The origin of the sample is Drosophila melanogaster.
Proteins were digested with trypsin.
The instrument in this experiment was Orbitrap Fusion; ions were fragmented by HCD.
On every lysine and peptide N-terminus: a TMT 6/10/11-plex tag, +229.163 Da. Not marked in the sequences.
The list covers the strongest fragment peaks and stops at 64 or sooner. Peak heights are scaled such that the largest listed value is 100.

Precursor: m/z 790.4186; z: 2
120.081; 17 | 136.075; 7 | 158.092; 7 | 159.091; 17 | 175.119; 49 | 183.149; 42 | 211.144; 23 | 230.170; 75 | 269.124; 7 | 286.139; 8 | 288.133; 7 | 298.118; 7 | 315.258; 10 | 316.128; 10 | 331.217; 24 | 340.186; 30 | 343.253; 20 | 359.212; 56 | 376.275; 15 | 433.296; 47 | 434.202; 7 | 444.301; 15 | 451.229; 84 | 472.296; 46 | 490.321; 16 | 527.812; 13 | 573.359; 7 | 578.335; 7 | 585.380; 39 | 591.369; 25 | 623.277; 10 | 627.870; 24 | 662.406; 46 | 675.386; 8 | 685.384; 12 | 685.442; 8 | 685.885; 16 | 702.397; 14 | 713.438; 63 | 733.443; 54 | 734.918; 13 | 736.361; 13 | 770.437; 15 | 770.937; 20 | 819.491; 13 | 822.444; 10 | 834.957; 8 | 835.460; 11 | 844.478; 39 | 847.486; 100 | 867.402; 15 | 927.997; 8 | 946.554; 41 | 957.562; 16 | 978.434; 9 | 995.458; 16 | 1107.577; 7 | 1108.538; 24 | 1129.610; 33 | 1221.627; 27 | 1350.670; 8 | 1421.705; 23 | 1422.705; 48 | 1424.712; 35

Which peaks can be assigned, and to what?
F immonium (120.081); y1-NH3 (158.092); y1 (175.119); cleaved tag (230.170); internal LGD (286.139); a1 (331.217); b1 (359.212); y7++ (434.202); a2 (444.301); y3 (451.229); b2 (472.296); b3 (585.380); y5 (623.277); a4 (685.442); b4 (713.438); y6 (736.361); b5 (844.478); y7 (867.402); b6 (957.562); y8-NH3 (978.434); y8 (995.458); y9 (1108.538); b8 (1129.610); y10 (1221.627)

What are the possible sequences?
ELLQMLGDFER (very high)

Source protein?
Protein MON2 homolog (mon2, Q9VLT1), residues 1099 to 1109.

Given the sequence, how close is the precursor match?
Error -3.3 ppm vs. calculated m/z 790.4212.